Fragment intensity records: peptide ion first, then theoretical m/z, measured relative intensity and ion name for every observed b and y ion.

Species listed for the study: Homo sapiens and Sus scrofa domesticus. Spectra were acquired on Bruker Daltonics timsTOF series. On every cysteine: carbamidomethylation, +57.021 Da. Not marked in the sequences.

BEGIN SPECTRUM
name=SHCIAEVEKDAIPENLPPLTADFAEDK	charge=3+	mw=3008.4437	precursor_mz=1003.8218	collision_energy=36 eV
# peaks
mz=147.113 int=8 [y1], mz=569.250 int=48 [b5], mz=602.298 int=63 [y11^2], mz=620.785 int=60 [b11^2], mz=698.293 int=19 [b6],
mz=797.361 int=30 [b7], mz=828.909 int=61 [y15^2], mz=847.396 int=74 [b15^2], mz=896.400 int=19 [y8], mz=903.938 int=100 [b16^2],
mz=926.404 int=18 [b8], mz=952.465 int=70 [b17^2], mz=1106.536 int=47 [y10], mz=1203.589 int=57 [y11], mz=1353.647 int=42 [b12]
END SPECTRUM

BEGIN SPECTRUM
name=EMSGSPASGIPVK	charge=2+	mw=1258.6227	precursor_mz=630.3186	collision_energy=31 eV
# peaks
mz=343.234 int=38 [y3], mz=348.122 int=100 [b3], mz=456.318 int=84 [y4], mz=513.340 int=26 [y5], mz=600.372 int=48 [y6],
mz=671.409 int=56 [y7], mz=768.461 int=81 [y8], mz=804.319 int=30 [b9], mz=855.493 int=20 [y9], mz=912.515 int=47 [y10],
mz=917.403 int=46 [b10], mz=999.547 int=65 [y11]
END SPECTRUM

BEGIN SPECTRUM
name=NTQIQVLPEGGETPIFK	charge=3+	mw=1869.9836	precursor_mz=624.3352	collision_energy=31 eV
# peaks
mz=294.181 int=63 [y2], mz=344.156 int=100 [b3], mz=457.241 int=55 [b4], mz=504.318 int=53 [y4], mz=537.777 int=78 [y10^2],
mz=585.299 int=26 [b5], mz=605.366 int=33 [y5], mz=684.367 int=59 [b6], mz=791.430 int=29 [y7], mz=797.452 int=75 [b7],
mz=848.451 int=72 [y8], mz=977.494 int=10 [y9], mz=1074.547 int=61 [y10]
END SPECTRUM

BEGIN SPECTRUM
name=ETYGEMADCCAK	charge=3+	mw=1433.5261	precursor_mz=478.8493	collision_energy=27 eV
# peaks
mz=269.609 int=64 [y4^2], mz=378.181 int=100 [y3], mz=451.182 int=49 [b4], mz=538.211 int=78 [y4], mz=580.225 int=9 [b5],
mz=653.238 int=93 [y5], mz=653.249 int=72 [y11^2], mz=724.275 int=56 [y6], mz=855.316 int=35 [y7]
END SPECTRUM